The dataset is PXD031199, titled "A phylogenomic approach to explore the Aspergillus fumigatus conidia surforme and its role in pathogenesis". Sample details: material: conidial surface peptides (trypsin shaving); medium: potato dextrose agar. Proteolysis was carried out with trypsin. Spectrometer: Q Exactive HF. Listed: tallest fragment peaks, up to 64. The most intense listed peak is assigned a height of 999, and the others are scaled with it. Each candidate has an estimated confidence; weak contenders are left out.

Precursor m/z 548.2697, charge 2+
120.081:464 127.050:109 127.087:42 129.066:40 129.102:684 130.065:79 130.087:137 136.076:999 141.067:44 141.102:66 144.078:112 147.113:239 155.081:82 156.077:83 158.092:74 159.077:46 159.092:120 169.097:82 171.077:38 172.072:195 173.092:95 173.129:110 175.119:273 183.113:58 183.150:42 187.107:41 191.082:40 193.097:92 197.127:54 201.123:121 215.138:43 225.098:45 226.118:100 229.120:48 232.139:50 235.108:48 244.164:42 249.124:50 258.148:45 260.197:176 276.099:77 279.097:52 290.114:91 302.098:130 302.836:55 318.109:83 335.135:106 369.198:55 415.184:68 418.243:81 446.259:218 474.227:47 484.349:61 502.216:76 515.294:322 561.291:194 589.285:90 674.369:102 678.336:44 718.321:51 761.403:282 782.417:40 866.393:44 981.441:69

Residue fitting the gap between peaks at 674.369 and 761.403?
Delta = 87.034; match: serine (S) (residue mass 87.032).

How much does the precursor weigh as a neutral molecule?
M = (m/z − 1.00728) × 2 = 1094.525 Da.

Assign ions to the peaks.
147.113: y1 +K, 260.197: y2 +L, 446.259: y4 +GE, 561.291: y5 +D, 674.369: y6 +L, 761.403: y7 +S, 172.072: b2 +NG, 335.135: b3 +Y, 129.102: y1-H2O, 130.087: y1-NH3, 318.109: b3-NH3, 144.078: a2, 302.098: int. DGE, 415.184: int. LDGE, 136.076: Imm-Y

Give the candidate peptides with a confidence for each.
* NGYSLDGELK, 99%